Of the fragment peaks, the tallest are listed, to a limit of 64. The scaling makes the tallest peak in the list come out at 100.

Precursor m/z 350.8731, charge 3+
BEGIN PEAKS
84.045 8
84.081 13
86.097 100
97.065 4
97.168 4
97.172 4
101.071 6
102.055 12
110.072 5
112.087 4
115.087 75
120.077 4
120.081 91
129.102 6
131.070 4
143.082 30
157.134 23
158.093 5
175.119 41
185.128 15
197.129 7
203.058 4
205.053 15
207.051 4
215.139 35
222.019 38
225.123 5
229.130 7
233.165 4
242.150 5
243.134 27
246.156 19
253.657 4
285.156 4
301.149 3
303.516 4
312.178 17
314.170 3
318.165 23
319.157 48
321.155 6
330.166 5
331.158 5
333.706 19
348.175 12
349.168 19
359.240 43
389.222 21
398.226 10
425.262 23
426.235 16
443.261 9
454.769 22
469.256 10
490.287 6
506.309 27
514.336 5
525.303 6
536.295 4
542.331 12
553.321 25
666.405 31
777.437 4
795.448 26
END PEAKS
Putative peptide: AALELQLHR
Confidence in the match: 99%
Precursor error: -0.7 ppm
Bonds covered: 8 of 8
Protein match: Ubiquitin carboxyl-terminal hydrolase puf (puf, Q9VC56)
Protein positions: 619-627
Taxon: Drosophila melanogaster
Observed mass: 1049.597 Da
Matched peaks:
84.045,Imm-E-H2O
86.097,Imm-L/I
101.071,Imm-Q
102.055,Imm-E
110.072,Imm-H
112.087,Imm-R-NH3
115.087,a2
143.082,b2
157.134,internal AL-CO
158.093,y1-NH3
175.119,y1
185.128,internal AL
215.139,internal LE-CO
225.123,internal LE-H2O
242.150,internal LQ
243.134,internal LE
303.516,y7^3
312.178,y2
314.170,internal ALE
333.706,y5^2
389.222,y6-H2O^2
398.226,y6^2
425.262,y3
454.769,y7^2
490.287,y8^2
536.295,y4-NH3
553.321,y4
666.405,y5
777.437,y6-H2O
795.448,y6
Probably co-isolated: KLSNVFLAR, 3+, precursor 349.88. Ions: y2 246.156, y3 359.240, b4 443.261, y4 506.309, b5 542.331

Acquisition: Taxon: Drosophila melanogaster. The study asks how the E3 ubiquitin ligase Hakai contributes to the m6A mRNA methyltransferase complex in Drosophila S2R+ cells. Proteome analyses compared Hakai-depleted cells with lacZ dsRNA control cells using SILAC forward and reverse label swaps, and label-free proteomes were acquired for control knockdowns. Digestion of the proteins employed trypsin. Spectra were acquired by HCD fragmentation; the instrument was Q Exactive Plus.